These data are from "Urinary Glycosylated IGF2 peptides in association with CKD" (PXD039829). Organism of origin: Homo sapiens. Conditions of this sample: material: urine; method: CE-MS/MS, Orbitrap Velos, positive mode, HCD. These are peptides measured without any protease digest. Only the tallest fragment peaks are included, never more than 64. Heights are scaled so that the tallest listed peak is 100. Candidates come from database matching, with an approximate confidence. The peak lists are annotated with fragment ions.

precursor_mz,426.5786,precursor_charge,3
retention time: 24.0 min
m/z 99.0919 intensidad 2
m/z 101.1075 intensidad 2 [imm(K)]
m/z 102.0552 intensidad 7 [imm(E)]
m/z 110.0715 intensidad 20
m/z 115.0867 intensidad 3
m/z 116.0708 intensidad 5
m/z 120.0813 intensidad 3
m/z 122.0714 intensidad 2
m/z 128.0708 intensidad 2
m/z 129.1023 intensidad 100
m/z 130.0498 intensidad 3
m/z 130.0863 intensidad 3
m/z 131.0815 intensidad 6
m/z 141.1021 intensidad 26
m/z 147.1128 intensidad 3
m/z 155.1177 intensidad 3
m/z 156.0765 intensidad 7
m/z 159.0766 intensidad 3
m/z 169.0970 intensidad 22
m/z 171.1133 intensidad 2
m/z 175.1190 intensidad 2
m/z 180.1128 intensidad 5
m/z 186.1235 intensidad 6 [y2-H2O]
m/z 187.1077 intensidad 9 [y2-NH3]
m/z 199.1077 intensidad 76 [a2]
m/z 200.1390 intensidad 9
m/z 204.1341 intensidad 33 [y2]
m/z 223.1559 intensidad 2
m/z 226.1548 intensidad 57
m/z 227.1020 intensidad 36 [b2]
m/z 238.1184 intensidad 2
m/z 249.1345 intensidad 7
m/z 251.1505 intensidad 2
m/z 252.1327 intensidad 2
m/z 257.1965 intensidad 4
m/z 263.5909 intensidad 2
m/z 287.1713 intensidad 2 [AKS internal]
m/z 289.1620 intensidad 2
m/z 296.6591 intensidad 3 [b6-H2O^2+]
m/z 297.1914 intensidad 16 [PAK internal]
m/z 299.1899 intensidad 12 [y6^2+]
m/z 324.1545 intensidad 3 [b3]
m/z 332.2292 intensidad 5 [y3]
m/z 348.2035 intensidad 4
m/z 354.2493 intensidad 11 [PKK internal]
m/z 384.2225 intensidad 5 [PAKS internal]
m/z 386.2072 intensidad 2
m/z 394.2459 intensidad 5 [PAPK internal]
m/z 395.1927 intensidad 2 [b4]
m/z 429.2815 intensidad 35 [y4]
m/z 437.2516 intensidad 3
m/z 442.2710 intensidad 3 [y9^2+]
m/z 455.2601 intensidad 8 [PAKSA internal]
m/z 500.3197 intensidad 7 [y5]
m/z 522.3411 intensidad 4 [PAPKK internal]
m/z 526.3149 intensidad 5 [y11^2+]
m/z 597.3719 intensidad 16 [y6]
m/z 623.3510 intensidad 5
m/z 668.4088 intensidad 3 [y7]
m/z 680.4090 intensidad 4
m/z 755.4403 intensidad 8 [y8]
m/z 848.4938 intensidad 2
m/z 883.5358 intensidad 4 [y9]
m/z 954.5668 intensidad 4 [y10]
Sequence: PEPAKSAPAPKKG 0.99
Theoretical neutral mass: 1276.7139 Da
Mass error: +0.0 ppm
Intensity explained: 50%
Measured neutral mass: 1276.714 Da
Residues whose order the peaks leave open: P1-E2, K12-G13